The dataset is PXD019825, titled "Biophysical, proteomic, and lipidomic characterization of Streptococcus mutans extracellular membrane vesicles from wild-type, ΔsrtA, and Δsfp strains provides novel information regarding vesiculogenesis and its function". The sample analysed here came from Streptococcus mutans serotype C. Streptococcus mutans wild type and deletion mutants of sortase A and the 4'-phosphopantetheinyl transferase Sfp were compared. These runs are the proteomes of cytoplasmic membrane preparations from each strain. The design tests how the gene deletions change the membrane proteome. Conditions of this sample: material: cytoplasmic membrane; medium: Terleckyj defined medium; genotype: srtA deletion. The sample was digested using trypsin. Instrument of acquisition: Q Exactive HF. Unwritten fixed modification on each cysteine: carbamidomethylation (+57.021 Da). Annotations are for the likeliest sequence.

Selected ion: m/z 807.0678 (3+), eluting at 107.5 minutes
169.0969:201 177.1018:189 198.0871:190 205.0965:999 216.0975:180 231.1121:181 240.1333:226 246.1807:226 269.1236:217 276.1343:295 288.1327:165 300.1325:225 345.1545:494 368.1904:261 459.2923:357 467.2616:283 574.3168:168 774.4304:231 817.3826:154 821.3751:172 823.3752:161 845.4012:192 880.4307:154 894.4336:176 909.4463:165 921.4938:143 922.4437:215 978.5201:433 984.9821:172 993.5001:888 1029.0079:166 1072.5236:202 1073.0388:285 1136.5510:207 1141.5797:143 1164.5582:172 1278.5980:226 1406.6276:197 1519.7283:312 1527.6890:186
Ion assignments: 246.1807 (y2); 459.2923 (y4); 574.3168 (y5); 774.4304 (y7); 921.4938 (y8); 978.5201 (y9); 1141.5797 (y10); 1406.6276 (y12); 1519.7283 (y13); 909.4463 (y16++); 993.5001 (y18++); 1029.0079 (y19++); 1072.5236 (y20++); 1136.5510 (y22++); 205.0965 (b2); 276.1343 (b3); 1164.5582 (b12); 1278.5980 (b13); 984.9821 (y18-NH3++); 345.1545 (b4-H2O); 177.1018 (a2); 169.0969 (int. AP); 198.0871 (int. GAS-H2O); 216.0975 (int. GAS); 240.1333 (int. APA); 368.1904 (int. PAAQ); 467.2616 (int. PAAQV)
Putative IDs:
1. FGASAPAAQVIENYGFTVDNVVK plus a sodium ion in place of a proton (+21.982 Da), site not determined	probable
From protein: Transketolase (tkt, Q8DW01); Location: 630-652; Neutral mass: 2418.182 Da